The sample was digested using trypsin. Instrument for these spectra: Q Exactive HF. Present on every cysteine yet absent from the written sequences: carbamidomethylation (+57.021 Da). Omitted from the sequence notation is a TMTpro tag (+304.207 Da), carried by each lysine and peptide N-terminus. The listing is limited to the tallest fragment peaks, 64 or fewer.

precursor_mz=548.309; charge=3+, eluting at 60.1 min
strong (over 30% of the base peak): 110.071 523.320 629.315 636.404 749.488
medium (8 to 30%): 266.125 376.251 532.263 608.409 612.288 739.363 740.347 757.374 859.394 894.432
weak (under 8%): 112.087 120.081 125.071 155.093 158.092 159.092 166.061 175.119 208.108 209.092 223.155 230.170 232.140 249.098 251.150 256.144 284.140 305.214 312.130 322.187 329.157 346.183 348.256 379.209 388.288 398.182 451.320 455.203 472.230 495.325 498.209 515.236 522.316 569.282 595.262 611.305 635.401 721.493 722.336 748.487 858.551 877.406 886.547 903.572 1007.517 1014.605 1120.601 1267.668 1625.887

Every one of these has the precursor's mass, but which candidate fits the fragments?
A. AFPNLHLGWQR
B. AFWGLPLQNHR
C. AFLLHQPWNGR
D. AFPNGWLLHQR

C = AFLLHQPWNGR.

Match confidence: 99%
Identified fragments: 110.071 imm(H) | 112.087 imm(R-NH3) | 120.081 imm(F) | 158.092 y1-NH3 | 159.092 imm(W) | 175.119 y1 | 223.155 int. LH-CO | 232.140 y2 | 251.150 int. LH | 256.144 int. PW-CO | 266.125 int. HQ | 284.140 int. PW | 305.214 intact tag | 329.157 y3-NH3 | 346.183 y3 | 348.256 a1 | 376.251 b1 | 379.209 int. LHQ | 398.182 int. PWN | 455.203 int. PWNG | 495.325 a2 | 515.236 y4-NH3 | 523.320 b2 | 532.263 y4 | 608.409 a3 | 612.288 y5-NH3 | 629.315 y5 | 636.404 b3 | 721.493 a4 | 740.347 y6-NH3 | 749.488 b4 | 757.374 y6 | 858.551 a5 | 877.406 y7-NH3 | 886.547 b5 | 894.432 y7 | 1007.517 y8 | 1014.605 b6 | 1120.601 y9 | 1267.668 y10